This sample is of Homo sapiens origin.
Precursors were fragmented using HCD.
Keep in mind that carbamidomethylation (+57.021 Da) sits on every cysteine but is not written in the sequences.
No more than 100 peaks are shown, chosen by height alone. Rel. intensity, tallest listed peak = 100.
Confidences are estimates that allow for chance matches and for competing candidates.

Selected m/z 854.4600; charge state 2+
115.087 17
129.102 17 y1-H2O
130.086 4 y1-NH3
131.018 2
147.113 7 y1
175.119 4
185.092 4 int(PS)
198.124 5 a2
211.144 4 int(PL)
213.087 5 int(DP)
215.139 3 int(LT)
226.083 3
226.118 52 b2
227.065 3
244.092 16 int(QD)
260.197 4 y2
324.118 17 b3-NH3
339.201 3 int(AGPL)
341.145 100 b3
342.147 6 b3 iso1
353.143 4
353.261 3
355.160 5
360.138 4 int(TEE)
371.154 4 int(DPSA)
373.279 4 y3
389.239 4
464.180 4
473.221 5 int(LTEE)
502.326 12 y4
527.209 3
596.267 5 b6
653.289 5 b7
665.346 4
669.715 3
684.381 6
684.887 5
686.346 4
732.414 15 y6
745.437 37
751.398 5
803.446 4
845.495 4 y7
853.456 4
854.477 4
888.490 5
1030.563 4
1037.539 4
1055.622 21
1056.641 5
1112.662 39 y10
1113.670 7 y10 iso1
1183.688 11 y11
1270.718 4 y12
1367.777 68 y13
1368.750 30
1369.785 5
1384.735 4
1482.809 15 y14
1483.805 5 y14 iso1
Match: PQDPSAGPLLTEELIK [99%]
Elemental formula: C76H126N18O26 | Calculated mass: 1706.9091 Da | Error: -2.1 ppm | Share of listed intensity explained: 69% | Cleavages seen: 12 of 15 | Organism: Homo sapiens | Measured neutral mass: 1706.905 Da | Residues the ladder does not order: P1-Q2, P8-L9, T11-E12